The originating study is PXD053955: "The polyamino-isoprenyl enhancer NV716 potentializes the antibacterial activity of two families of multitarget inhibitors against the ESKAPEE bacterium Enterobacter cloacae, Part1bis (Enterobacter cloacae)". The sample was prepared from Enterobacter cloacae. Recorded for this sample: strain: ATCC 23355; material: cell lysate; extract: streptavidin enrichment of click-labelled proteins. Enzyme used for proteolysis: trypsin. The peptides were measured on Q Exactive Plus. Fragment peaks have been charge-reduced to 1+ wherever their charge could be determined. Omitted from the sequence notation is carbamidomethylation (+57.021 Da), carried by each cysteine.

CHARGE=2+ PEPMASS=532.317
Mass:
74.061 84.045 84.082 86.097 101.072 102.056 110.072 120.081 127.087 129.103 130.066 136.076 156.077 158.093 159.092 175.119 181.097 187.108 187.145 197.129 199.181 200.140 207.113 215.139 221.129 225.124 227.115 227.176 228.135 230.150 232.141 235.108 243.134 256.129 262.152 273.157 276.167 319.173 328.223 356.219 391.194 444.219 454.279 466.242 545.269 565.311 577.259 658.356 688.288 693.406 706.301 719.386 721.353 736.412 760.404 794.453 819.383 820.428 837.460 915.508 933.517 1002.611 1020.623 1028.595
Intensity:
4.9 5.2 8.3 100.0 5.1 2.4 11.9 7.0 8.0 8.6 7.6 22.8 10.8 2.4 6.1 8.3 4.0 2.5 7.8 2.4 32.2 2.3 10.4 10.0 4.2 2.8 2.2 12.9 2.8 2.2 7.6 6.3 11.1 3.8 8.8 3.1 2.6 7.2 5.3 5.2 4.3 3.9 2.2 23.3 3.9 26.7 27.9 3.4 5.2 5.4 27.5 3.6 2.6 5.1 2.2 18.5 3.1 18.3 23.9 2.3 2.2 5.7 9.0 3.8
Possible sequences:
- LLTK[+43.0058]VFGSR (confidence 90%)
Calculated mass: 1062.6186 Da
Share of listed intensity explained: 51%
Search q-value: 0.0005
Measured neutral mass: 1062.619 Da
Identified fragments: 74.061 is imm T | 86.097 is imm L/I | 120.081 is imm F | 158.093 is y1-NH3 | 175.119 is y1 | 187.145 is LT-CO internal | 197.129 is LT-H2O internal | 199.181 is a2 | 215.139 is LT internal | 227.176 is b2 | 262.152 is y2 | 273.157 is TK[+43.0058] internal | 319.173 is y3 | 328.223 is b3 | 466.242 is y4 | 565.311 is y5 | 719.386 is y6-NH3 | 736.412 is y6 | 820.428 is y7-NH3 | 837.460 is y7 | 933.517 is y8-NH3